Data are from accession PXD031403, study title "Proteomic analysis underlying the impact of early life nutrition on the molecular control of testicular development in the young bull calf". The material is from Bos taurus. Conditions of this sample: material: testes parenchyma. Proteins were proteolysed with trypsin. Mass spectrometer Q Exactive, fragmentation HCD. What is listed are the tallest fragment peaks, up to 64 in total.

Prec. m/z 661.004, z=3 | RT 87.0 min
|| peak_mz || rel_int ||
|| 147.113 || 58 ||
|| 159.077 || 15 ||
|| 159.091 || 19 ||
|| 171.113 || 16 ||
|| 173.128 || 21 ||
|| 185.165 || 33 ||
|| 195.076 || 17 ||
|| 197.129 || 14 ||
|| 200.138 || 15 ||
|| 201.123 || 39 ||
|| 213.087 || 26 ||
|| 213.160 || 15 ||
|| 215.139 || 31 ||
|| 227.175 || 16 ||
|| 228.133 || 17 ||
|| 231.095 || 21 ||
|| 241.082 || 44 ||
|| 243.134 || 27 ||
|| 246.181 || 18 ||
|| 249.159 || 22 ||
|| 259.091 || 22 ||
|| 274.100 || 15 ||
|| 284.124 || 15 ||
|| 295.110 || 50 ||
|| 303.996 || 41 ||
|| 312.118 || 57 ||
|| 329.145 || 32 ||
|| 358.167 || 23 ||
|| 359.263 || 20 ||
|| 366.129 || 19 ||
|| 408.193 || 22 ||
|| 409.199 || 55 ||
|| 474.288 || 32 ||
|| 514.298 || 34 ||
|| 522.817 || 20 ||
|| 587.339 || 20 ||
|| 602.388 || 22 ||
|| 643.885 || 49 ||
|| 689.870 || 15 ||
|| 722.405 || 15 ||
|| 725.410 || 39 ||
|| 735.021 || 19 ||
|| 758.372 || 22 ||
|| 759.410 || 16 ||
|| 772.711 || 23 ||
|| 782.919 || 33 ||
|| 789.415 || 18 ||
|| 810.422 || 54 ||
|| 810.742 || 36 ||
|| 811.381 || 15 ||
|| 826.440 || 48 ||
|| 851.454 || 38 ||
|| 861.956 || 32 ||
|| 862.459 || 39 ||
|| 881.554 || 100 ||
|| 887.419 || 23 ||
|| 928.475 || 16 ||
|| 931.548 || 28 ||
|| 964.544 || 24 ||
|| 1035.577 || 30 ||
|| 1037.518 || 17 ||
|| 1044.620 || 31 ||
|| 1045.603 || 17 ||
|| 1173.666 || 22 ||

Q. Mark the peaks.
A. 147.113: y1 +K; 246.181: y2 +V; 359.263: y3 +L; 474.288: y4 +N(deam); 602.388: y5 +K; 931.548: y8 +DTI; 1044.620: y9 +L; 522.817: y9++; 1173.666: y10 +E; 587.339: y10++; 643.885: y11++ +L; 725.410: y12++ +Y; 782.919: y13++ +D; 826.440: y14++ +S; 861.956: y15++ +A; 259.091: b2 +EE; 514.298: y9-NH3++; 241.082: b2-H2O; 312.118: b3-H2O; 231.095: a2; 274.100: int. ASD; 366.129: int. SDY; 862.459: y15++ isotope

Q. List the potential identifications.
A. EEASDYLELDTIKN(deam)LVK
ID confidence: confident

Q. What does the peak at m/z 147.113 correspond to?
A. m/z 147.113 = y1; the last residue (K), charge 1+.

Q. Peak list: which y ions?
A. y1, y2, y3, y4, y5, y8, y9, y10, y11, y12, y13, y14 and y15.

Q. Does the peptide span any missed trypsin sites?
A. 1: after K13.

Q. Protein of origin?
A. Endoplasmin (HSP90B1, Q95M18), residues 253 to 269.